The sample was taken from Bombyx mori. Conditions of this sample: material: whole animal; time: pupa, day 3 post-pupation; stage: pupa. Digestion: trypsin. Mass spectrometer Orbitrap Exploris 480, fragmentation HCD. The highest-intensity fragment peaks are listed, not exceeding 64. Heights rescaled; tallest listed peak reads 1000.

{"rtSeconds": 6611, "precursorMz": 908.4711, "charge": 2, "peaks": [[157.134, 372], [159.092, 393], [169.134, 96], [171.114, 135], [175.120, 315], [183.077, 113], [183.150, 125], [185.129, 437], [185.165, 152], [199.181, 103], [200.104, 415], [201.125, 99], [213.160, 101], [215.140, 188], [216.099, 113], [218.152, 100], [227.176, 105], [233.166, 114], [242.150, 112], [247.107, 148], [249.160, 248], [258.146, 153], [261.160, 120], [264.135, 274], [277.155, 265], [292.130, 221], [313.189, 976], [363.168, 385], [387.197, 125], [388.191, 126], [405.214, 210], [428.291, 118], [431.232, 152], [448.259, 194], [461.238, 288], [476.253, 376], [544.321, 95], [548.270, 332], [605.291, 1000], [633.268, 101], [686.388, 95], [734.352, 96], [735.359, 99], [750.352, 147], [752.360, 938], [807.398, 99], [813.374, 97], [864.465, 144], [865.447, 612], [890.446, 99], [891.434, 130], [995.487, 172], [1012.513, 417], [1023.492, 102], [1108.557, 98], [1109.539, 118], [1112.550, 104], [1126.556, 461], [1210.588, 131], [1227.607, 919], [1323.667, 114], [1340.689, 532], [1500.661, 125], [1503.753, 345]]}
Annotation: {"461.238": "y4", "548.270": "y5", "605.291": "y6", "752.360": "y7", "865.447": "y8", "1012.513": "y9", "1126.556": "y10", "1227.607": "y11", "1340.689": "y12", "1503.753": "y13", "185.129": "b2", "313.189": "b3", "476.253": "b4", "258.146": "y2-H2O", "734.352": "y7-H2O", "995.487": "y9-NH3", "1108.557": "y10-H2O", "1109.539": "y10-NH3", "1210.588": "y11-NH3", "1323.667": "y12-NH3", "807.398": "y14-H2O++", "157.134": "a2", "448.259": "a4", "200.104": "internal-AQ", "215.140": "internal-LT", "216.099": "internal-TN", "233.166": "internal-FL-CO", "249.160": "internal-YL-CO", "261.160": "internal-FL", "264.135": "internal-QY-CO", "277.155": "internal-YL", "292.130": "internal-QY", "363.168": "internal-AQY", "405.214": "internal-QYL"}
Leading candidate: LAQYLTNFLFGSGQEK (99%)
Mass error: +4.0 ppm
Matched intensity: 75%
Backbone bonds with an ion: 11 of 15
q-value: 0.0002